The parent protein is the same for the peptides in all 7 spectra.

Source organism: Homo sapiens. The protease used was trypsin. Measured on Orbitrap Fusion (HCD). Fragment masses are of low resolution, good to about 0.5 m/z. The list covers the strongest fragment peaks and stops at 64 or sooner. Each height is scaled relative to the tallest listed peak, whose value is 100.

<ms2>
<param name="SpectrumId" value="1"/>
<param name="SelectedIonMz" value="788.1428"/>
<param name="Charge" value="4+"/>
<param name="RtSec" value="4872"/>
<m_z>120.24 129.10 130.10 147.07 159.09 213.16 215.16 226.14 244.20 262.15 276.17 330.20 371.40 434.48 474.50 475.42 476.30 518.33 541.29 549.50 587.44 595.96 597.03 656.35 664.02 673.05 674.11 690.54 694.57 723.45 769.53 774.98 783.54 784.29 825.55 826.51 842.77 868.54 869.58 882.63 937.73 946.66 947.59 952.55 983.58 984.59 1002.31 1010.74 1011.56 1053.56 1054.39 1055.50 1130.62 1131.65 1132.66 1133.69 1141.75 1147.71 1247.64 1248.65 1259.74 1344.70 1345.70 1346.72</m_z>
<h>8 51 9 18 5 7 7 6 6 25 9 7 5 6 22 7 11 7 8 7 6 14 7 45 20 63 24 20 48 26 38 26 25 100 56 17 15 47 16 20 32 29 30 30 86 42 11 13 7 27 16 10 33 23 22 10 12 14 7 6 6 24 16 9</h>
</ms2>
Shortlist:
* ARALEDLVDFKELFSAPGHTEESMTIDK (confidence 99%)
Peak assignments: 983.58 = b9; 673.05 = y12++; 825.55 = y15++; 129.10 = y1-H2O; 694.57 = b12++ or y6; 868.54 = b8; 656.35 = b6; 984.59 = b9 M+1; 769.53 = b7; 1130.62 = b10; 937.73 = y17-H2O++; 952.55 = y8; 946.66 = y17++; 1053.56 = y9; 723.45 = y19+++; 262.15 = y2; 1344.70 = y12; 1131.65 = b10 M+1; 147.07 = y1; 1054.39 = y9 M+1; 1345.70 = y12 M+1; 869.58 = b8 M+1; 595.96 = y10++; 1010.74 = y18++; 1141.75 = y20++; 476.30 = y4; 541.29 = b5; 120.24 = F immonium; 244.20 = y2-H2O

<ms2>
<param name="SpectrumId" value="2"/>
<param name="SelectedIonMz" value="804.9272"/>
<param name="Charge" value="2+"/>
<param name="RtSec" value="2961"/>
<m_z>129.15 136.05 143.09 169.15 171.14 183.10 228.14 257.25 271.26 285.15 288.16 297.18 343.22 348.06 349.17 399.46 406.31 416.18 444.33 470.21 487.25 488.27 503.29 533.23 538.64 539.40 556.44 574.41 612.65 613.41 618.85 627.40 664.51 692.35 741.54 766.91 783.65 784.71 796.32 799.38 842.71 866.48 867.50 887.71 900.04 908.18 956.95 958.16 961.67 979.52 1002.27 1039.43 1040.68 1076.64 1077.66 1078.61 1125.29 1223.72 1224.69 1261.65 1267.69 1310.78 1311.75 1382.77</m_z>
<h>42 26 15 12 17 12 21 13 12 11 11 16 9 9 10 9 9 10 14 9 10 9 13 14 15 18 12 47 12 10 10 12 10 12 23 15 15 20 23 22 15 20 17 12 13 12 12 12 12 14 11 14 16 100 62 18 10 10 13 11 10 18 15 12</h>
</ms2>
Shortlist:
* AVGASFPLYEPAKMK (confidence 99%)
Peak assignments: 1076.64 = y9; 1077.66 = y9 M+1; 574.41 = y5; 129.15 = y1-H2O; 136.05 = Y immonium; 228.14 = b3; 866.48 = y7; 1310.78 = y11; 171.14 = b2; 1311.75 = y11 M+1; 143.09 = a2; 979.52 = y8; 533.23 = b6; 612.65 = y10++; 556.44 = y5-H2O; 271.26 = a4; 1223.72 = y10; 406.31 = y3

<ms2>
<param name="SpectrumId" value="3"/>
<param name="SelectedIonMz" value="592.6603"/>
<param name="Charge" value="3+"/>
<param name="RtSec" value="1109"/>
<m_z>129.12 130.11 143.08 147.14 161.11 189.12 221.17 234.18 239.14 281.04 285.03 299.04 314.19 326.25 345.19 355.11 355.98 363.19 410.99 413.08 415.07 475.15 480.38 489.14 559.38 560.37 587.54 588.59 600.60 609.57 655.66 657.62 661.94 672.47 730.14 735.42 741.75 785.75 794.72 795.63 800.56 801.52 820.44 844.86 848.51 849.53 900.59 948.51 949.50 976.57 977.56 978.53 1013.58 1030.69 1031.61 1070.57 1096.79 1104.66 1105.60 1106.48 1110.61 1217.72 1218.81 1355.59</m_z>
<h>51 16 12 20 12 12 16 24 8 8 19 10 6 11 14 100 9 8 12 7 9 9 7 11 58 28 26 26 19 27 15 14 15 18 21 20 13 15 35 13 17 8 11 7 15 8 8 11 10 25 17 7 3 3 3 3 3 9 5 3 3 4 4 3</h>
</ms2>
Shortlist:
* STEFRNIQKLPVESK (confidence 99%)
Peak assignments: 559.38 = y5; 129.12 = y1-H2O; 794.72 = y13++; 560.37 = y5 M+1; 609.57 = b10++; 976.57 = b8; 234.18 = y2; 730.14 = y12++; 735.42 = b6; 147.14 = y1; 600.60 = b10-H2O++; 672.47 = y6; 800.56 = y7; 977.56 = b8 M+1; 848.51 = b7; 345.19 = y3-H2O; 189.12 = b2; 161.11 = a2; 489.14 = b8++; 1104.66 = b9; 849.53 = b7 M+1; 363.19 = y3; 801.52 = y7 M+1; 844.86 = y14++; 1105.60 = b9 M+1; 1217.72 = b10; 1218.81 = b10 M+1

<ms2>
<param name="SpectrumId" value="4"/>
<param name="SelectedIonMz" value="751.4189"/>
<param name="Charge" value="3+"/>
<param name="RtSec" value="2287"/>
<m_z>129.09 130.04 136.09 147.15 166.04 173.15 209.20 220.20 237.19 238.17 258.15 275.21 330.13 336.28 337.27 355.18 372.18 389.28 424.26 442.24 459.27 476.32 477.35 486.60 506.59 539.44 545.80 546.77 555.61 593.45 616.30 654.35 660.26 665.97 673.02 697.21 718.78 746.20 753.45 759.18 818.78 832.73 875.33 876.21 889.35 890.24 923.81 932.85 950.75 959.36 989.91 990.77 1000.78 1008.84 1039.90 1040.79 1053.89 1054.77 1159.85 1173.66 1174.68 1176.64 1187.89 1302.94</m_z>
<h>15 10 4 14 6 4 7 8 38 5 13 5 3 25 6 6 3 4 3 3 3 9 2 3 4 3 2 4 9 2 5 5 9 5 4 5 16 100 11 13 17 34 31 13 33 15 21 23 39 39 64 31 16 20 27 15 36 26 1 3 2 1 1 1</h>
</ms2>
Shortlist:
* VHVPARPYRVLNNFISNQK (confidence 99%)
Peak assignments: 989.91 = b17++; 959.36 = y16++; 237.19 = b2; 1053.89 = b18++; 832.73 = b14++; 889.35 = b15++; 875.33 = y14++; 336.28 = b3; 932.85 = b16++; 923.81 = b16-H2O++; 1008.84 = y17++; 718.78 = y18+++; 129.09 = y1-H2O; 147.15 = y1; 759.18 = b13++; 258.15 = y2-NH3; 555.61 = b14+++; 476.32 = y4; 660.26 = b6 or b17+++; 209.20 = a2; 275.21 = y2; 136.09 = Y immonium; 673.02 = y17+++; 389.28 = y3; 372.18 = y3-NH3; 459.27 = y4-NH3; 477.35 = y4 M+1; 1176.64 = y10

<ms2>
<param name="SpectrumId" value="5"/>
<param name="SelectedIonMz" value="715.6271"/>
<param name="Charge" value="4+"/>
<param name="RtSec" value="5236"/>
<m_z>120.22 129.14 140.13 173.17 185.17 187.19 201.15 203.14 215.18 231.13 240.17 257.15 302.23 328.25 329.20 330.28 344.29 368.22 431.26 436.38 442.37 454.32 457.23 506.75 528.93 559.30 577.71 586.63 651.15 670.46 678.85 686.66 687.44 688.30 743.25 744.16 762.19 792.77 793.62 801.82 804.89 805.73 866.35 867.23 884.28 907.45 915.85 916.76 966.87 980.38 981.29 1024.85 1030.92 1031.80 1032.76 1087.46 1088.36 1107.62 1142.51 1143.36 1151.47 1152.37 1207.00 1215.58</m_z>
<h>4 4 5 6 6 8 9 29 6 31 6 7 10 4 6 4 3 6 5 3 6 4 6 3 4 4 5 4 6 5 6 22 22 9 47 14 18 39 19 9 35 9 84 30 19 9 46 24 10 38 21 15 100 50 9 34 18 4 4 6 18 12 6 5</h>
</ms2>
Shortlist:
* TEAEQQITEVFVLAERIEINRNEK (confidence 99%)
Peak assignments: 1030.92 = y17++; 866.35 = y14++; 743.25 = y12++; 915.85 = y15++; 792.77 = y13++; 980.38 = y16++; 1087.46 = y18++; 231.13 = b2; 203.14 = a2; 686.66 = y11++; 1151.47 = y19++; 302.23 = b3; 651.15 = y10++; 1215.58 = y20++; 670.46 = b6-NH3; 431.26 = b4; 129.14 = y1-H2O; 559.30 = b5; 586.63 = y9++; 528.93 = y13+++; 120.22 = F immonium

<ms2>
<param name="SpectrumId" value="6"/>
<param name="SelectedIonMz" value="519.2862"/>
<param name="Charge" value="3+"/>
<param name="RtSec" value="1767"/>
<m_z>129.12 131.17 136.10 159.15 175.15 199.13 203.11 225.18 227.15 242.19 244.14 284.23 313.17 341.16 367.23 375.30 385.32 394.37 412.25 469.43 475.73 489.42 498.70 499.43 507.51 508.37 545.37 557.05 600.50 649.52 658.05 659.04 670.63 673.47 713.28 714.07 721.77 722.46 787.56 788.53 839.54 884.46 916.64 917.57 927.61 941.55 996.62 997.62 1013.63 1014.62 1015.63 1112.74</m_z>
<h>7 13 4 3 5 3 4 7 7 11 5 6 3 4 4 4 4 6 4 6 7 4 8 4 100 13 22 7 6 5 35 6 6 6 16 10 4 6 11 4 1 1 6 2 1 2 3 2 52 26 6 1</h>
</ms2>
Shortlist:
* LQDSVPENKGISLR (confidence 99%)
Peak assignments: 507.51 = y9++; 1013.63 = y9; 658.05 = y12++; 1014.62 = y9 M+1; 545.37 = y5; 713.28 = y13-H2O++ or y13-NH3++; 787.56 = y7; 242.19 = b2; 498.70 = y9-H2O++ or y9-NH3++; 557.05 = y10++; 225.18 = b2-NH3; 673.47 = y6; 394.37 = y7++; 916.64 = y8; 600.50 = y11++; 175.15 = y1; 375.30 = y3; 788.53 = y7 M+1; 996.62 = y9-NH3; 917.57 = y8 M+1; 997.62 = y9-NH3 M+1; 1112.74 = y10

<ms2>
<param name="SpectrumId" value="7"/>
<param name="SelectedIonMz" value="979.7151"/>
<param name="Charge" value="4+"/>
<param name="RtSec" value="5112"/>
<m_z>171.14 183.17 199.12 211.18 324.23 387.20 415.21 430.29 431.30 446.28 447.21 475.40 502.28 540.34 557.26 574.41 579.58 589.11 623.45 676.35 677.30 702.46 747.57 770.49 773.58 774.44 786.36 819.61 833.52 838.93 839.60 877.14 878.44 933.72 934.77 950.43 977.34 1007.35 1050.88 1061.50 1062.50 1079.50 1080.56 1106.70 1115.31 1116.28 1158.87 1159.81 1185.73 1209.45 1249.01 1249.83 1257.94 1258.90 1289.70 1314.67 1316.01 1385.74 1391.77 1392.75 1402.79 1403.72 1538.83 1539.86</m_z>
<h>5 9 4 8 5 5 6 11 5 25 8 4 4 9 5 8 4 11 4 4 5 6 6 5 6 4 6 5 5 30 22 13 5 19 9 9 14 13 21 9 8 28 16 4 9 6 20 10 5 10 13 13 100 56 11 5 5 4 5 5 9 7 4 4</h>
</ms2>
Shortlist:
* QFQGTDSGEEPLLPTSESFGGNVFFSAQNAAKQPSDK (confidence 99%)
Peak assignments: 1257.94 = y24++; 838.93 = y24+++; 1079.50 = b10; 446.28 = y4; 1050.88 = y20++; 1158.87 = y22++; 933.72 = y18++; 1080.56 = b10 M+1; 1249.01 = y24-H2O++ or y24-NH3++; 1007.35 = y19++; 1289.70 = b12; 589.11 = b11++; 1209.45 = y23++; 540.34 = b10++; 1061.50 = b10-H2O; 1402.79 = b13; 1115.31 = y21++; 950.43 = b9; 574.41 = y5; 447.21 = y4 M+1; 1403.72 = b13 M+1; 773.58 = y7; 702.46 = y6; 677.30 = b6; 1391.77 = y13; 1392.75 = y13 M+1; 819.61 = y15++; 557.26 = y5-NH3; 1538.83 = y14; 579.58 = y11++; 1539.86 = y14 M+1; 1385.74 = b13-NH3

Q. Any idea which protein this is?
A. Proliferation marker protein Ki-67 (MKI67, P46013).